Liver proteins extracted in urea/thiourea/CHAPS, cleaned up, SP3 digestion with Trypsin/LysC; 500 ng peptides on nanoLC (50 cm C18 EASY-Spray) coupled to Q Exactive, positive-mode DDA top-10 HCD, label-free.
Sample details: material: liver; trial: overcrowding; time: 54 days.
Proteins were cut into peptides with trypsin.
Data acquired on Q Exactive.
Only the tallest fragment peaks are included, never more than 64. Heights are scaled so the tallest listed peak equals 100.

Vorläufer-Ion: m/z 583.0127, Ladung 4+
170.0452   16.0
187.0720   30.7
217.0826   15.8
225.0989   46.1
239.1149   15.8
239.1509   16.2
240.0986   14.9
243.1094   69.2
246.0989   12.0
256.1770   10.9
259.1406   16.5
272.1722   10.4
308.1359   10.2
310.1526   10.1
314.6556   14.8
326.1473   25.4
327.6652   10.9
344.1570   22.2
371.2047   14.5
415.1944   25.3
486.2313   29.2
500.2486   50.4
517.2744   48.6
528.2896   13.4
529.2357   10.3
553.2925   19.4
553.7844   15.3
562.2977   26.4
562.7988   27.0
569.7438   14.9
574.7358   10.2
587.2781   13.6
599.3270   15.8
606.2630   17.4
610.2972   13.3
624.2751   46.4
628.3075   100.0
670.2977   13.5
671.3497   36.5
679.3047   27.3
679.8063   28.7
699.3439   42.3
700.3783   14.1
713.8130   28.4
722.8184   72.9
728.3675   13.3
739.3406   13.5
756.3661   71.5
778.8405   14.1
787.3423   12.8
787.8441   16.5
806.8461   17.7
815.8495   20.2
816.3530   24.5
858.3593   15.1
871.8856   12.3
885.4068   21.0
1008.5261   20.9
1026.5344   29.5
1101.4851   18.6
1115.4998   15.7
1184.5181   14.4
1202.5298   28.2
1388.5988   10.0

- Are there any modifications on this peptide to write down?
  No modifications to list.

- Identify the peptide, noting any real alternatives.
  VRDEQAGESGSRPEEDTAATHS - 99%

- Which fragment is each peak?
  187.0720: internal GE
217.0826: internal ES
225.0989: y2-H2O
239.1149: internal TH
239.1509: b2-NH3
243.1094: y2
256.1770: b2
310.1526: internal ATH
314.6556: b5++
326.1473: y3-H2O
344.1570: y3
371.2047: b3
415.1944: y4
486.2313: y5
500.2486: b4
529.2357: internal RDEQ
587.2781: y6
610.2972: b5-H2O
628.3075: b5
670.2977: y13-H2O++
671.3497: a6
679.3047: y13++
679.8063: y13++ iso1
699.3439: b6
713.8130: y14-H2O++
722.8184: y14++
728.3675: a7
739.3406: b7-NH3
756.3661: b7
787.3423: y15++
787.8441: y15++ iso1
806.8461: y16-H2O++
815.8495: y16++
816.3530: y16++ iso1
871.8856: b16++
885.4068: b8
Probably co-isolated: HSTPSNPPTQTAQQPR [z=3] - y2 272.1722, y4 528.2896, y5 599.3270, b6 624.2751, y6 700.3783, y9 1026.5344